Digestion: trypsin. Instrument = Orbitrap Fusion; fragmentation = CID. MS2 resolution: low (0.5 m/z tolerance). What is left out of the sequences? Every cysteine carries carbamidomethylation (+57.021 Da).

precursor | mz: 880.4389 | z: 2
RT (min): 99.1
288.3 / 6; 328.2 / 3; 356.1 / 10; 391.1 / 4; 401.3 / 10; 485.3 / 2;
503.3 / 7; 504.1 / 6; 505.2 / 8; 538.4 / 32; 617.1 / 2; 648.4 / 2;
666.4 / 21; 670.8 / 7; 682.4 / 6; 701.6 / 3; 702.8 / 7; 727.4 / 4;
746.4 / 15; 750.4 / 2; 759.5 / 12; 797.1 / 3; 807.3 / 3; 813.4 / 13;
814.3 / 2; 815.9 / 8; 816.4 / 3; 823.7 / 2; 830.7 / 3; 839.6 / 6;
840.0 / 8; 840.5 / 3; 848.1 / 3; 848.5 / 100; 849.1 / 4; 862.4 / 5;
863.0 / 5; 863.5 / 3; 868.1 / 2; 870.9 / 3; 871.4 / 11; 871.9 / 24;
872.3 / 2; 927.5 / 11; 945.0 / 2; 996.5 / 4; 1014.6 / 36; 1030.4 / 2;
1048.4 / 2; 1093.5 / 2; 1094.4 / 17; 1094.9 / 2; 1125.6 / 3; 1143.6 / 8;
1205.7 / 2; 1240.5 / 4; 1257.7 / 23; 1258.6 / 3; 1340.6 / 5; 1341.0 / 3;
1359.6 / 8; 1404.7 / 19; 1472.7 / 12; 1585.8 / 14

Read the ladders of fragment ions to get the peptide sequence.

With a charge of 2+, the precursor at m/z 880.4389 amounts to 1758.863 Da as a neutral molecule.

y series, reading in from the C-terminus, initial value water plus a proton (19.018):
y2 288.3: +269.3 = perhaps L/I + R (order unknown)
y3 401.3: +113.0 = L/I
y4 538.4: +137.1 = H
y5 666.4: +128.0 = K/Q
y6 813.4: +147.0 = F
y7 927.5: +114.1 = N
y8 1014.6: +87.1 = S
y9 1143.6: +129.0 = E
y10 1257.7: +114.1 = N
y11 1404.7: +147.0 = perhaps F, or M(+15.99)
Last y -> MH+ (whole peptide): 355.2 = an open gap

b series, reading in from the N-terminus, initial value a proton (1.007):
b? 356.1: +355.1 = an open gap
b? 503.3: +147.2 = perhaps F, or M(+15.99)
b? 746.4: +243.1 = perhaps D + K/Q, or E + N, or G + W, or R + S (order unknown)
b? 1094.4: +348.0 = an open gap
b? 1359.6: +265.2 = perhaps H + K/Q (order unknown)
b? 1472.7: +113.1 = L/I
b? 1585.8: +113.1 = L/I
What is left from the last b ion to MH+ less water: 156.1 = R

The steps fix <gap 355.1><gap 147.2>NESNF(K/Q)HLLR, where a mass stands for residues that they leave open. L = Leu or Ile.

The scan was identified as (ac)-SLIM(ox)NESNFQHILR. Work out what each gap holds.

Gap 355.1 -> (ac)-SLI (355.211)
Gap 147.2 -> M(ox) (147.035)
Whole peptide: calculated 1758.872 Da, measured 1758.863.

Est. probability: 0.99
Fragment annotation: 288.3 = y2, 328.2 = a3, 356.1 = b3, 401.3 = y3, 485.3 = b4-H2O, 503.3 = b4, 538.4 = y4, 648.4 = y5-H2O, 666.4 = y5, 746.4 = b6, 759.5 = y12²⁺, 813.4 = y6, 814.3 = y6 13C, 816.4 = b7-NH3, 871.4 = parent-H2O²⁺, 927.5 = y7, 996.5 = y8-H2O, 1014.6 = y8, 1094.4 = b9, 1125.6 = y9-H2O, 1143.6 = y9, 1205.7 = b10-NH3, 1257.7 = y10, 1258.6 = y10 13C, 1359.6 = b11, 1404.7 = y11, 1472.7 = b12, 1585.8 = b13